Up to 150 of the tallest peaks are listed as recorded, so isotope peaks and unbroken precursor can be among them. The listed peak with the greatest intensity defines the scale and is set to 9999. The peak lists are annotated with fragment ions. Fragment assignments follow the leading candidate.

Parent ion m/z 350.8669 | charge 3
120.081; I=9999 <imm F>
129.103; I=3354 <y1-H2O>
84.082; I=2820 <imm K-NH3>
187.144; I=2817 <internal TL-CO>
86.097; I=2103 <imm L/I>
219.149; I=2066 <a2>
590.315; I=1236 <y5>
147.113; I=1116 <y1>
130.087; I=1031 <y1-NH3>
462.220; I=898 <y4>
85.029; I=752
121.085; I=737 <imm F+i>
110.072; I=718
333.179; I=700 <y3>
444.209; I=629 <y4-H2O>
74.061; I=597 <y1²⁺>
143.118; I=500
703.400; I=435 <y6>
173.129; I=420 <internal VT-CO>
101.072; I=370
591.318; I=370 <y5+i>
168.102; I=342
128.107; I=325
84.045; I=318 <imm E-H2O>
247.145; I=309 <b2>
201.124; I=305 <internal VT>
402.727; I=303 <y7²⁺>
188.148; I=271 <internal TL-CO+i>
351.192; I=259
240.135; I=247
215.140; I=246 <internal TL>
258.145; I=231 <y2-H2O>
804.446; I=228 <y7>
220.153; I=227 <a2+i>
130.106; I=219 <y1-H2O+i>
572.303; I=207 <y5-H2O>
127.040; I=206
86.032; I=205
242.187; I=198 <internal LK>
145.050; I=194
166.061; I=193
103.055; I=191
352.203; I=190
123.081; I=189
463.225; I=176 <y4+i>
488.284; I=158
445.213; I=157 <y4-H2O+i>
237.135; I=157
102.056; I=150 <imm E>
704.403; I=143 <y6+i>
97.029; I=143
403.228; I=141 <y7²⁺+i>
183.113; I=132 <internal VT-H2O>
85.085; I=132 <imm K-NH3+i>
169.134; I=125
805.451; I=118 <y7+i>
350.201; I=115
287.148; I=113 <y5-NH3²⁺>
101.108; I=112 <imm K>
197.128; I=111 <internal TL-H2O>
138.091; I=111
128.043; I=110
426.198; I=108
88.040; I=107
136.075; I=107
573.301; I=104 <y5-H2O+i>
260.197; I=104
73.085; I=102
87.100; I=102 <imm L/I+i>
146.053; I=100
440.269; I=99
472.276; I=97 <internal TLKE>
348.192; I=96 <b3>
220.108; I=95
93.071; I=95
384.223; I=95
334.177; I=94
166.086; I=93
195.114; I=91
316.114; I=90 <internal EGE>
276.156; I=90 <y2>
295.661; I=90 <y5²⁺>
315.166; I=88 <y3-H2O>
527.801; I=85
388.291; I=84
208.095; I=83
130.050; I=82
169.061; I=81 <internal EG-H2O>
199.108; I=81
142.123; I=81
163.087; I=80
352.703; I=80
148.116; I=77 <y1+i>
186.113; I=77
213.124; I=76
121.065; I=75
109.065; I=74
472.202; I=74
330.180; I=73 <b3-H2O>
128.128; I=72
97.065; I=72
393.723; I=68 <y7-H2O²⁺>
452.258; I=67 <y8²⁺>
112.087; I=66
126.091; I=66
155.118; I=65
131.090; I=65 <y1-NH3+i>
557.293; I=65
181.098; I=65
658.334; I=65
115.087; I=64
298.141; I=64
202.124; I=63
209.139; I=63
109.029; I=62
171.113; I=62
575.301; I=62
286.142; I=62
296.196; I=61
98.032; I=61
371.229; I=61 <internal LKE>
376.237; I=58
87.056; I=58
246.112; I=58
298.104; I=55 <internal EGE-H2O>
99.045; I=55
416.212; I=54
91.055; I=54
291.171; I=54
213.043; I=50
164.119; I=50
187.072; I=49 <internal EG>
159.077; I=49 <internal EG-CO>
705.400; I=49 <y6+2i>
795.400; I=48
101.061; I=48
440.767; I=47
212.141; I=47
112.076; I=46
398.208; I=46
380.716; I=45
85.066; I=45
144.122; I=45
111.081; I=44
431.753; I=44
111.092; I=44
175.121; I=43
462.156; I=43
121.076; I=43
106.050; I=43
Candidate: FVTLKEGEK
Match confidence: near certain, 99%
Mods: none
Theoretical neutral mass: 1049.5757 Da
Matched intensity: 78%
Bond coverage: 8 of 8
From protein: Large ribosomal subunit protein uL23 (rplW, A0A0K2G9I7)
Position in protein: 82-90
Precursor neutral mass: 1049.579 Da

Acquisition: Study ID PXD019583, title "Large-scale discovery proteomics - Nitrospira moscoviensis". This sample is of Nitrospira moscoviensis origin. Experimental condition: strain: M-1; genome: NZ_CP011801.1; material: cells; medium: NOB mineral salts medium with nitrite; setting: membrane bioreactor, steady state; extract: membrane protein fraction (DDM solubilised). Proteins were subjected to digestion with trypsin. MS/MS acquired on Q Exactive.